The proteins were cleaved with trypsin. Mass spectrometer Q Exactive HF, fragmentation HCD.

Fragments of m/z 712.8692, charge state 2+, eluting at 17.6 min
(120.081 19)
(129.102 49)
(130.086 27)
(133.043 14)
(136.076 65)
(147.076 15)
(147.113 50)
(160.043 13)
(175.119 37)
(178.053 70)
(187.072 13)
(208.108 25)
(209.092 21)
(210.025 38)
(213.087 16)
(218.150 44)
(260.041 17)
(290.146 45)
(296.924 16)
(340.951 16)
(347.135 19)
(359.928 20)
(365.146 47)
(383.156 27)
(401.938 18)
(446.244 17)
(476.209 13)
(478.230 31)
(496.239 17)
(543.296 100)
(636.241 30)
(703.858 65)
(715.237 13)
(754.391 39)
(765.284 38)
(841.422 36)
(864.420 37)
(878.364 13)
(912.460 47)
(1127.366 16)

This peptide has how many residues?
A total of 14 residues.

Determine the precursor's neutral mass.
Multiplying (m/z − 1.00728) by 2 gives a neutral mass of 1423.724 Da.

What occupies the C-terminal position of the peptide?
K = lysine.

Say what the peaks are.
147.11 y1 +K, 218.15 y2 +A, 446.24 y4 +PM, 543.30 y5 +P, 754.39 y7 +PN, 841.42 y8 +S, 912.46 y9 +A, 129.10 y1-H2O, 130.09 y1-NH3, 208.11 b2-H2O, 209.09 b2-NH3, 383.16 b4-NH3, 496.24 b5-NH3, 864.42 b9-H2O, 703.86 precursor-H2O^2

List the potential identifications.
QPSSLASPNPPMAK
Chance of being right: 99%

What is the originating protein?
Caprin-2 (CAPRIN2, Q6IMN6), residues 724 to 737.

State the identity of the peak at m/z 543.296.
At m/z 543.296 the ion is y5, which denotes the last 5 residues (PPMAK), charge 1+.